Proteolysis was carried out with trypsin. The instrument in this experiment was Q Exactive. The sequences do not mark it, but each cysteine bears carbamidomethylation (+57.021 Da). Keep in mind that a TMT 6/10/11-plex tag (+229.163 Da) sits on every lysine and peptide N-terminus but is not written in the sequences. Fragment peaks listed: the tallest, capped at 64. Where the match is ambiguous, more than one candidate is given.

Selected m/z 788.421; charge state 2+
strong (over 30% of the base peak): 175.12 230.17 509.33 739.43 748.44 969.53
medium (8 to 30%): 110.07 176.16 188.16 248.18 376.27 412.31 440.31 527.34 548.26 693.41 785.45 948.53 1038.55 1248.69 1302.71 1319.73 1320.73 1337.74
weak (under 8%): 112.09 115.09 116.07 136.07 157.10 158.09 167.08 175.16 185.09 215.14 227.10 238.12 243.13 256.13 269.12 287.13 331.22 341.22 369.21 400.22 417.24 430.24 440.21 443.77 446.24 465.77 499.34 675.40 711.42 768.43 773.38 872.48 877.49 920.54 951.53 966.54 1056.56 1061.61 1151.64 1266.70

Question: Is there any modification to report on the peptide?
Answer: Yes, it bears phosphorylation on S3.

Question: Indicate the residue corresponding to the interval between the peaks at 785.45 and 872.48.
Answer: The gap is 87.03, which matches serine (S), residue mass 87.03.

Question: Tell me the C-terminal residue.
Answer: That is arginine (R).

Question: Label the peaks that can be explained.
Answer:
175.12	y1 +R
417.24	y3 +LE
785.45	y7
872.48	y8 +S
969.53	y9 +P
440.31	b2 +PI
158.09	y1-NH3
287.13	y2-NH3
400.22	y3-NH3
768.43	y7-NH3
951.53	y9-H2O
1038.55	y10-H3PO4
1151.64	y11-H3PO4
509.33	b3-H3PO4
693.41	b5-H3PO4
773.38	b5-H2O
877.49	b7-H3PO4
948.53	b8-H3PO4
1061.61	b9-H3PO4
412.31	a2
739.43	p-H3PO4^2
157.10	internal-PS-CO
167.08	internal-PS-H2O
185.09	internal-PS
215.14	internal-LE-CO
238.12	internal-PSA-H2O
243.13	internal-LE
256.13	internal-PSA
369.21	internal-PSAI
440.21	internal-PSPSA
112.09	imm. R-NH3
230.17	tag ion

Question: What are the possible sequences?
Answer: PIS[Phospho]PSPSAILER
Certainty: firm, 99%
Other possibilities: none